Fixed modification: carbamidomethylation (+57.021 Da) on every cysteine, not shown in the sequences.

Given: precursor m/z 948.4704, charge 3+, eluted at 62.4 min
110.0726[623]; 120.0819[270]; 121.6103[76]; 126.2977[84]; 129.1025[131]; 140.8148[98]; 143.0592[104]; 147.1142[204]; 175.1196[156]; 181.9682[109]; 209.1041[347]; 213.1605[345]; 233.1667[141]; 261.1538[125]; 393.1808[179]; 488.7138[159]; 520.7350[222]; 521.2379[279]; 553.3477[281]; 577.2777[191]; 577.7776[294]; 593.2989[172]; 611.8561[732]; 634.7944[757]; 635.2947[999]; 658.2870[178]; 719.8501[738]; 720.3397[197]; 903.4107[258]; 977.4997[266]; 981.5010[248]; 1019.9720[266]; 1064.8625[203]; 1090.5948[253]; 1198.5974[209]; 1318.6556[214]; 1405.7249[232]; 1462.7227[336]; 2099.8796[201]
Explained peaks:
* 147.1142 = y1
* 393.1808 = y3
* 593.2989 = y5
* 977.4997 = y9
* 1090.5948 = y10
* 1405.7249 = y13
* 1462.7227 = y14
* 209.1041 = b2
* 903.4107 = b8
* 520.7350 = b9++
* 577.2777 = b10++
* 634.7944 = b11++
* 719.8501 = b13++
* 1019.9720 = b19++
* 129.1025 = y1-H2O
* 213.1605 = int. VL
* 110.0726 = H immonium
* 120.0819 = F immonium
* 521.2379 = b9++ M+1
* 635.2947 = b11++ M+1
Peptide call: HAESIMSFHIDLGPSMLGDVLSIMDK
Match confidence: 0.99
Elemental formula: C124H199N31O39S3
Cleavages seen: 13 of 25
Protein: Cdc42 effector protein 4 (CDC42EP4, Q9H3Q1)
Protein's organism: Homo sapiens
Precursor neutral mass: 2842.389 Da

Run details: Sample organism: Homo sapiens. Digest: trypsin. Fragmentation method: HCD.